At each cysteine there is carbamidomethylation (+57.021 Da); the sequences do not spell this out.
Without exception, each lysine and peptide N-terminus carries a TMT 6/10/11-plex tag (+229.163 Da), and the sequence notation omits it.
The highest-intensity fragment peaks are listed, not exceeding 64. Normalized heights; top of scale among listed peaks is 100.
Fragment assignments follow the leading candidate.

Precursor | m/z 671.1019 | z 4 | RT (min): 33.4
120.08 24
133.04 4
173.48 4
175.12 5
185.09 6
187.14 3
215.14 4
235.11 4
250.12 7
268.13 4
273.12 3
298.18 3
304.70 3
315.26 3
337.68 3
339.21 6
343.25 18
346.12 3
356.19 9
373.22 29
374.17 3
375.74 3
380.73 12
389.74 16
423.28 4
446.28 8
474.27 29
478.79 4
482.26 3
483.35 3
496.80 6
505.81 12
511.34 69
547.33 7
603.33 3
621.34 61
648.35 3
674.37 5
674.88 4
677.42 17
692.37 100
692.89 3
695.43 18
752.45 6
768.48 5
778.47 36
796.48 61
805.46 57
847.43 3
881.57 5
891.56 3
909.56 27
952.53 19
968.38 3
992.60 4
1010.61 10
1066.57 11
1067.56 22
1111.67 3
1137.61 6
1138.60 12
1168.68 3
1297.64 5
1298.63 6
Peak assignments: 692.37 y6, 511.34 b3, 796.48 b6, 621.34 y5, 805.46 y7, 778.47 b6-H2O, 474.27 y4, 373.22 y3, 909.56 b7, 120.08 imm(F), 952.53 y8, 343.25 b1, 695.43 b5, 677.42 b5-H2O, 1066.57 y9, 1010.61 b8, 356.19 y3-NH3, 1298.63 y11 iso1, 185.09 int(PS), 1137.61 y10, 1297.64 y11, 768.48 a6, 674.37 y6-H2O, 175.12 y1, 881.57 a7, 133.04 imm(C(cam)), 215.14 int(TI), 992.60 b8-H2O, 1168.68 b10, 603.33 y5-H2O, 346.12 int(CAN), 337.68 y6-H2O²⁺, 483.35 a3, 187.14 int(TI-CO), 315.26 a1
First choice: LPAPSTITTGN(+0.98)TCANFLAFTPTR (likely, 70%); or LPAPSTITTGNTCAN(+0.98)FLAFTPTR (unlikely, 25%)
The site of the modification is ambiguous.

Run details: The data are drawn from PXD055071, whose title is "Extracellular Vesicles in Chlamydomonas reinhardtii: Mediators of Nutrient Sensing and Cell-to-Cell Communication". Taxonomy: Chlamydomonas reinhardtii. Sample details: material: extracellular vesicles from culture medium. The peptides result from digestion with trypsin. Acquisition: HCD on Orbitrap Fusion.